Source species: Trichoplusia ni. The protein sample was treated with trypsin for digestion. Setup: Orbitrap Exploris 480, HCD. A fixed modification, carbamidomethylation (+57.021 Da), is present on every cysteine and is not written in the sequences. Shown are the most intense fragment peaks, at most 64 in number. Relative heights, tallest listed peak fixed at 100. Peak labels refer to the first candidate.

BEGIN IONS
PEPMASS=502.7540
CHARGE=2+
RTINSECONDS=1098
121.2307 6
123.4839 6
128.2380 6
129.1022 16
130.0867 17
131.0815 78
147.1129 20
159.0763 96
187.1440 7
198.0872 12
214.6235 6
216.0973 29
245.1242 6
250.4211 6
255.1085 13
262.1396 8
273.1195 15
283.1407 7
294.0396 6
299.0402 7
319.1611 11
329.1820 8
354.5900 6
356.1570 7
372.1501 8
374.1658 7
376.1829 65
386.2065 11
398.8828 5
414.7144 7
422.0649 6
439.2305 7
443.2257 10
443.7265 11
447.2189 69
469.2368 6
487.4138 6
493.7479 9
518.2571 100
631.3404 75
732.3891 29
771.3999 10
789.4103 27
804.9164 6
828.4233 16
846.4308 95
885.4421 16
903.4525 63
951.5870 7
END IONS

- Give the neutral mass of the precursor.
  Subtract 1.00728 from the m/z and multiply the result by 2: 1003.493 Da.

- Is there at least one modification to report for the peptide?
  No, nothing to report.

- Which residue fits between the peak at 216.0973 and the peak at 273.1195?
  The gap equals 57.0222 and corresponds to glycine (G), which has a residue mass of 57.0215.

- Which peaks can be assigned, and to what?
  y6	518.2571
b2	159.0763
y10	846.4308
a2	131.0815
y7	631.3404
y5	447.2189
y4	376.1829
y11	903.4525
y8	732.3891
b3	216.0973
y9	789.4103
y1	147.1129
y1-NH3	130.0867
y1-H2O	129.1022
y11-H2O	885.4421
y10-H2O	828.4233
b4	273.1195
b4-H2O	255.1085
b3-H2O	198.0872
y11-H2O++ 13C	443.7265
y9-H2O++	386.2065
y3	319.1611
y9-H2O	771.3999
y11-H2O++	443.2257
p-H2O++	493.7479
internal-GGTL	329.1820
y2	262.1396
b5-H2O	356.1570
b5	374.1658
y10-H2O++	414.7144
a4	245.1242
b6-H2O	469.2368

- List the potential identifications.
  1. TGGGTLAAGGDK [high, 99%]

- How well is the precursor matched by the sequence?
  The mass error is 0.0 ppm, as the calculated m/z is 502.7540.

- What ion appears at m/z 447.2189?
  The ion at m/z 447.2189 is y5, corresponding to the last 5 residues (AGGDK), charge 1+.

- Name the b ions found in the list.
  b2, b3, b4 and b5.

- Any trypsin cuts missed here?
  None present.